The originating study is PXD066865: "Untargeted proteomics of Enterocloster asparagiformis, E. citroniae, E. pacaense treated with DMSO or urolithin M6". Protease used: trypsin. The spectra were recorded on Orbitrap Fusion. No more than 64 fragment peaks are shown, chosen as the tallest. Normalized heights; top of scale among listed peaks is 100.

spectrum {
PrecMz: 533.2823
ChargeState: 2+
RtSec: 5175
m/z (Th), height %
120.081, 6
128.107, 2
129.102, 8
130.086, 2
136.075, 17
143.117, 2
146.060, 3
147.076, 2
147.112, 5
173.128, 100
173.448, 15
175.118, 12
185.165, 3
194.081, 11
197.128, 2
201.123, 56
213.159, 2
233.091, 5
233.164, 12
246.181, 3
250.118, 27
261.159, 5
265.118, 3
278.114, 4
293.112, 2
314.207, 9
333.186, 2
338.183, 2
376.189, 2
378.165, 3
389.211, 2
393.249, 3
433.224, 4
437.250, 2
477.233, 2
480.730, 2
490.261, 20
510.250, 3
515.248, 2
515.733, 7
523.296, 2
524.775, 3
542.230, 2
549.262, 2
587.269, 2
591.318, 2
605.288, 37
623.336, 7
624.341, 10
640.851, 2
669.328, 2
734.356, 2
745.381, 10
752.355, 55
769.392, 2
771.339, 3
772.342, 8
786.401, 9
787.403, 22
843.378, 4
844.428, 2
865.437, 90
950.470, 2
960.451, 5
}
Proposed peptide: TVLFDTVDR [high]
PTMs: none
Monoisotopic mass: 1064.5502 Da
Precursor mass error: -0.2 ppm
Matched intensity: 64%
Bond coverage: 6 of 8
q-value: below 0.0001
Order not shown by the fragments: T1-V2, V7-D8
Explained peaks:
m/z 173.13: a2+
m/z 865.44: y7+
m/z 201.12: b2+
m/z 752.36: y6+
m/z 605.29: y5+
m/z 490.26: y4+
m/z 175.12: y1+
m/z 233.16: internal LF-CO
m/z 314.21: b3+
m/z 120.08: immonium F
m/z 261.16: internal LF
m/z 433.22: y7++
m/z 185.17: internal VL-CO
m/z 389.21: y3+
m/z 477.23: internal LFDT
m/z 213.16: internal VL
m/z 376.19: internal LFD